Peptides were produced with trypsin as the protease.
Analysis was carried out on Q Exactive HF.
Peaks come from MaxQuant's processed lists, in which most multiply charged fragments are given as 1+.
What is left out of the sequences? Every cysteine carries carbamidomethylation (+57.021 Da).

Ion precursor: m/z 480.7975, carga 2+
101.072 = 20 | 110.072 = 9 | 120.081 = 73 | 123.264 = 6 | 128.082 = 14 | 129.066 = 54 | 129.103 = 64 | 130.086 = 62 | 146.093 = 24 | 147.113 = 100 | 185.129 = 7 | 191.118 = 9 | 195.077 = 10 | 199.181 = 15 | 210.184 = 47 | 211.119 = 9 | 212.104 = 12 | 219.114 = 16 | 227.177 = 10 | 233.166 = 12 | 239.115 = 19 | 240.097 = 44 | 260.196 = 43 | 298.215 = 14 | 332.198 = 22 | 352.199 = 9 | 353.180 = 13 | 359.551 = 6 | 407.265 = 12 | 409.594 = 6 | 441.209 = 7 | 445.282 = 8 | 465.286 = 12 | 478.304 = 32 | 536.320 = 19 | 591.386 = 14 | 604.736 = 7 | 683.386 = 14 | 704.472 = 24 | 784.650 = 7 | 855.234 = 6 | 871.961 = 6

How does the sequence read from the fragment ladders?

The precursor appears at m/z 480.7975 with charge 2+; its neutral mass is 959.580 Da.

y-ion ladder, read starting at the C-terminus, from H2O plus a proton (19.018):
y1 147.113: +128.095 = K
y2 260.196: +113.083 = L/I
y3 407.265: +147.069 = F
y4 478.304: +71.039 = A
y5 591.386: +113.082 = L/I
y6 704.472: +113.086 = L/I
From the last y ion up to MH+: 256.12 = possibly Q + Q

Together the steps give [gap 256.12]LLAFLK, with each open stretch written as its mass. Read L as L or I.

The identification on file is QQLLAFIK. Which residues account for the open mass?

256.12 Da is QQ, whose residues add up to 256.117.
The peptide's calculated mass is 959.580 Da.

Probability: 0.99
Peak identities: 101.072 (a1), 120.081 (imm F), 129.103 (y1-18), 130.086 (y1-17), 147.113 (y1), 185.129 (int(LA)), 191.118 (int(AF-28)), 199.181 (int(LL-28)), 219.114 (int(AF)), 227.177 (int(LL)), 239.115 (b2-18), 240.097 (b2-17), 260.196 (y2), 298.215 (int(LLA)), 332.198 (int(LAF)), 352.199 (b3-18), 353.180 (b3-17), 407.265 (y3), 445.282 (int(LLAF)), 465.286 (b4-18), 478.304 (y4), 536.320 (b5-18), 591.386 (y5), 683.386 (b6-18), 704.472 (y6)